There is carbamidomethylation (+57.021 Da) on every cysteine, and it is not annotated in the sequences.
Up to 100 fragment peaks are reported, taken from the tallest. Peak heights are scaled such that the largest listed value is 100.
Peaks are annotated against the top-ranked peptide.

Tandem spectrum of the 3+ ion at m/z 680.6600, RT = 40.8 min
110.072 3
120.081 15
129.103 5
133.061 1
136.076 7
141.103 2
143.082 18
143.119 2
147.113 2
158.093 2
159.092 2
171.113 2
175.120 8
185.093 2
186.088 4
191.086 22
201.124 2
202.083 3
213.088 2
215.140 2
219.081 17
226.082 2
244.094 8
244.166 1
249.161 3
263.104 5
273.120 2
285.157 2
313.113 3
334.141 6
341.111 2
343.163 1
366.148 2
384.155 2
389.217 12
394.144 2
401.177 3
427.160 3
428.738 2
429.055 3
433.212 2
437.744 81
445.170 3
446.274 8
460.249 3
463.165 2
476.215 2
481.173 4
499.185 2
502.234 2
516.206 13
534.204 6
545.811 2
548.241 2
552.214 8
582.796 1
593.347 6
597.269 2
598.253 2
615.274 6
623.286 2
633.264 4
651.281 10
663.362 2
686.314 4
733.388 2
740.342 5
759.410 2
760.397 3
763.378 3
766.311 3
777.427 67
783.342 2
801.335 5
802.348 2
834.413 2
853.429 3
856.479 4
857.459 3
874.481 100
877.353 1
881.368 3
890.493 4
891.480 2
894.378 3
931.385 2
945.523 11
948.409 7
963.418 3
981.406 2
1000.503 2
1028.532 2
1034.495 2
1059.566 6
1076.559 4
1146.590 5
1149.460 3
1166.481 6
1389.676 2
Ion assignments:
m/z 120.081: Imm-F
m/z 143.119: int. AV-CO
m/z 158.093: y1-NH3
m/z 171.113: int. AV
m/z 175.120: y1
m/z 185.093: int. PS
m/z 186.088: int. NA
m/z 191.086: a2
m/z 202.083: int. SN
m/z 215.140: int. TL
m/z 219.081: b2
m/z 244.094: int. DQ
m/z 263.104: int. FD
m/z 273.120: int. SNA
m/z 334.141: int. FDA
m/z 343.163: int. VDQ
m/z 366.148: b3
m/z 389.217: y7++
m/z 394.144: int. MFD
m/z 401.177: int. QSNA
m/z 428.738: y8-H2O++
m/z 433.212: int. FDAV
m/z 437.744: y8++
m/z 445.170: int. DQSN
m/z 446.274: y4
m/z 463.165: b4-H2O
m/z 481.173: b4
m/z 534.204: b5-H2O
m/z 552.214: b5
m/z 593.347: y5
m/z 623.286: a6
m/z 633.264: b6-H2O
m/z 651.281: b6
m/z 759.410: y7-H2O
m/z 760.397: y7-NH3
m/z 766.311: b7
m/z 777.427: y7
m/z 856.479: y8-H2O
m/z 857.459: y8-NH3
m/z 874.481: y8
m/z 877.353: b8-NH3
m/z 894.378: b8
m/z 945.523: y9
m/z 981.406: b9
m/z 1059.566: y10
m/z 1146.590: y11
m/z 1149.460: b11-NH3
m/z 1166.481: b11
m/z 1389.676: y13
Plausible peptides:
#1 SMFDAVDQSNAPPSFGTLR	90%
Precursor mass error: +8.0 ppm
Share of listed intensity explained: 75%
Bonds covered: 14 of 18
Source protein: Apoptosis-stimulating of p53 protein 2 (TP53BP2, Q13625)
Location: 458-476
Taxon: Homo sapiens
Observed mass: 2038.958 Da
Stretches of unproven order: S1-M2, P13-S14, G16-L18

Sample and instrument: Sample organism: Homo sapiens. Ion dissociation was performed by HCD.